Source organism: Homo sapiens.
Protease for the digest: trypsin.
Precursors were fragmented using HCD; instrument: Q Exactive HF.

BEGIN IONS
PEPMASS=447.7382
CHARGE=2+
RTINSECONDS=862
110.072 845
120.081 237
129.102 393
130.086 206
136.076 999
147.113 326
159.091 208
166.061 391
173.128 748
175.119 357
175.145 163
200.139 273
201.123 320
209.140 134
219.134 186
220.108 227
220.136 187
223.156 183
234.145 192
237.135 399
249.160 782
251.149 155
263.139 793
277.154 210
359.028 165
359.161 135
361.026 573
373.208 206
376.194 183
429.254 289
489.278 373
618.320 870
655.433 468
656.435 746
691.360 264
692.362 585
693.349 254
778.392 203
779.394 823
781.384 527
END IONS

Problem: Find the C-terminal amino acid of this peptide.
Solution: It is arginine (R).

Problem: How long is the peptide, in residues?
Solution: It has 7 residues.

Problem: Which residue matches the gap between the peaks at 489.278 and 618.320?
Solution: For a gap of 129.042, the match is glutamate (E), with residue mass 129.043.

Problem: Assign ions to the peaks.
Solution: {"136.08": "imm Y", "175.12": "y1", "249.16": "a2", "277.15": "b2", "376.19": "y3", "489.28": "y4", "618.32": "y5", "781.38": "y6"}

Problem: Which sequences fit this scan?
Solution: IYEISNR [0.99]

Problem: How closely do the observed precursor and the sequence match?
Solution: The error is +1.3 ppm, given a calculated m/z of 447.7376.

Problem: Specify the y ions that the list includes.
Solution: y1, y3, y4, y5 and y6.

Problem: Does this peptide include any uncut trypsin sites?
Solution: It has none.